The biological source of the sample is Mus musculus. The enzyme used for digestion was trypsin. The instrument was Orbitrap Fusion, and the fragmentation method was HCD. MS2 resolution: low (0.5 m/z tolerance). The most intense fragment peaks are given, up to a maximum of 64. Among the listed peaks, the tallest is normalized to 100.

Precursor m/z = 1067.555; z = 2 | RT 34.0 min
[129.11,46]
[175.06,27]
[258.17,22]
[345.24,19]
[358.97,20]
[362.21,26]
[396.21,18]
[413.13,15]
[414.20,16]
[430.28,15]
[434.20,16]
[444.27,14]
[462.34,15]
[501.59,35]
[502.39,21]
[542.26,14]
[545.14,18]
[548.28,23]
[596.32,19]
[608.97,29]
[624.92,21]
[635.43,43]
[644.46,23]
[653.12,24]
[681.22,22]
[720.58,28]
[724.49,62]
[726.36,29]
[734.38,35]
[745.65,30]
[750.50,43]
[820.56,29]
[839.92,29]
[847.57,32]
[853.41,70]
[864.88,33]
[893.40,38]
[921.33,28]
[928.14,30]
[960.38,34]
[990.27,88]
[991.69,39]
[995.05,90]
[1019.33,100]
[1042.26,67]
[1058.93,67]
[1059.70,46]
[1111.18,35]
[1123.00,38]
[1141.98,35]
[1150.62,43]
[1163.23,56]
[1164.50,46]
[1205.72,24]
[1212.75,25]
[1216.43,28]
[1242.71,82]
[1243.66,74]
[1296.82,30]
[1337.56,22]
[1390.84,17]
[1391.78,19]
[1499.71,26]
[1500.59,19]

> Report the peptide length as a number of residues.
Residues: 21.

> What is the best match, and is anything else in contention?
{"GVSQEKDGQISSAIVSSVQSK": 0.99}

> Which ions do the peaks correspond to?
1058.93 precursor-H2O(2+)
129.11 a2
750.50 b15(2+)
635.43 y6
734.38 y7
847.57 y8
608.97 b12(2+)
726.36 b7-H2O
1216.43 b12
362.21 y3
1499.71 b15
1205.72 y12
644.46 b13(2+)
548.28 y5
345.24 y3-NH3
1500.59 b15 M+1
1390.84 y14
444.27 y4-NH3

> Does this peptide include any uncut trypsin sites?
After K6; 1 in total.

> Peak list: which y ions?
y3, y5, y6, y7, y8, y12 and y14.